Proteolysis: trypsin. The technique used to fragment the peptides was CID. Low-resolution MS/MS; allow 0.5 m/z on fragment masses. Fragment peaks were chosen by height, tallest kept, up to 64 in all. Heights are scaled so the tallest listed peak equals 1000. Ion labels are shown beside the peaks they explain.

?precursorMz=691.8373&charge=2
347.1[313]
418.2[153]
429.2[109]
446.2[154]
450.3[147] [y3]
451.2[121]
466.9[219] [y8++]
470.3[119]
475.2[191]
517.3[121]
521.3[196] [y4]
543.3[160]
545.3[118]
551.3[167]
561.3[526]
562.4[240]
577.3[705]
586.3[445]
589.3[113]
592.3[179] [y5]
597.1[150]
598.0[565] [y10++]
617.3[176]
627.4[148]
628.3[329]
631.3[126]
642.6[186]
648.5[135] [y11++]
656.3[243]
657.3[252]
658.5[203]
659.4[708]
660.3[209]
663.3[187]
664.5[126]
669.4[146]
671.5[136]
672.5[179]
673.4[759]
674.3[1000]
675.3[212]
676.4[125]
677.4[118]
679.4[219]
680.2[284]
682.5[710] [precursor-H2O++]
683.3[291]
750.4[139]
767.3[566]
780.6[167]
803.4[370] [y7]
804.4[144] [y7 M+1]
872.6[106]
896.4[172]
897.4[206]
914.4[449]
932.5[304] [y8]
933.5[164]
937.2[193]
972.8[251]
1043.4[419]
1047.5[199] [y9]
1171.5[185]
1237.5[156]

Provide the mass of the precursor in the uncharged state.
Neutral mass = 2 × (m/z − 1.00728) = 1381.660 Da.

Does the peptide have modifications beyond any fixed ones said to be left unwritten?
No.

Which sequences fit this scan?
STFDENPAAFRK
Confidence in the match: near certain, 99%

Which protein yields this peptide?
Magnesium-chelatase subunit ChlI, chloroplastic (CHLI, Q94FT3), residues 297 to 308 (shared; other genes: 1).

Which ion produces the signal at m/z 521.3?
The m/z 521.3 peak is y4, meaning the last 4 residues (AFRK), charge 1+.